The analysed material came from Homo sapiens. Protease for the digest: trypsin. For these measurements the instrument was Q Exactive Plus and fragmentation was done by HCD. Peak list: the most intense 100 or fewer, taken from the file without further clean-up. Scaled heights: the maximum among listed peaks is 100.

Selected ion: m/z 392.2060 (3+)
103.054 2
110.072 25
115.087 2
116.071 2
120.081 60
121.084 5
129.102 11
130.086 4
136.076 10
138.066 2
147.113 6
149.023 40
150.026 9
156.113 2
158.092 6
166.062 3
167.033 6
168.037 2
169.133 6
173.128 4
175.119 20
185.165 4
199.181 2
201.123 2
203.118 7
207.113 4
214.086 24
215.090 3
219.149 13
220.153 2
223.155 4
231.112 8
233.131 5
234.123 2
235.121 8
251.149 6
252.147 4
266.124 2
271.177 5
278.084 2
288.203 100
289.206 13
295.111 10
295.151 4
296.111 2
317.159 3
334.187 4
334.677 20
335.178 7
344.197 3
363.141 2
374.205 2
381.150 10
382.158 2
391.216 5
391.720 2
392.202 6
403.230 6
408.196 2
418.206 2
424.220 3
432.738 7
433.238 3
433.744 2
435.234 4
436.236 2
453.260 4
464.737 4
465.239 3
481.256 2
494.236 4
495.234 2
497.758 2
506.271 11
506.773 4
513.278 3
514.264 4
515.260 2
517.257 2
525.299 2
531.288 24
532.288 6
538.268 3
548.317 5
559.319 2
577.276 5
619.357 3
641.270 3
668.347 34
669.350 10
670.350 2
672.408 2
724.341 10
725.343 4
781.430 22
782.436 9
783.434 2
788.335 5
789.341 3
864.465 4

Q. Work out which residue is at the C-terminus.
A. Arginine, R.

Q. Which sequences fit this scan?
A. VFM[Oxidation]LHQDLR
Confidence: 99%

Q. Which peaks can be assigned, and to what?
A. H immonium at 110.072 | F immonium at 120.081 | F immonium M+1 at 121.084 | y(1)-NH3 at 158.092 | y(1) at 175.119 | a(2) at 219.149 | a(2) M+1 at 220.153 | internal LH-CO at 223.155 | internal LH at 251.149 | internal HQ at 266.124 | y(2)-NH3 at 271.177 | y(2) at 288.203 | y(2) M+1 at 289.206 | internal FM[Oxidation] at 295.111 | internal FM[Oxidation] M+1 at 296.111 | y(5)^2 at 334.677 | y(5)^2 M+1 at 335.178 | internal HQD at 381.150 | y(3) at 403.230 | internal FM[Oxidation]L at 408.196 | y(7)-CH4SO^2 at 432.738 | y(7)-CH4SO^2 M+1 at 433.238 | y(7)-CH4SO^2 M+2 at 433.744 | y(7)^2 at 464.737 | y(7)^2 M+1 at 465.239 | internal LHQD at 494.236 | internal LHQD M+1 at 495.234 | y(8)-CH4SO^2 at 506.271 | y(8)-CH4SO^2 M+1 at 506.773 | y(4)-H2O at 513.278 | y(4)-NH3 at 514.264 | y(4) at 531.288 | y(4) M+1 at 532.288 | y(8)^2 at 538.268 | y(5) at 668.347 | y(5) M+1 at 669.350 | y(5) M+2 at 670.350 | y(6) at 781.430 | y(6) M+1 at 782.436 | y(6) M+2 at 783.434 | y(7)-CH4SO at 864.465

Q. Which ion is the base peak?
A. It is y(2) at m/z 288.203: the last 2 residues (LR), charge 1+.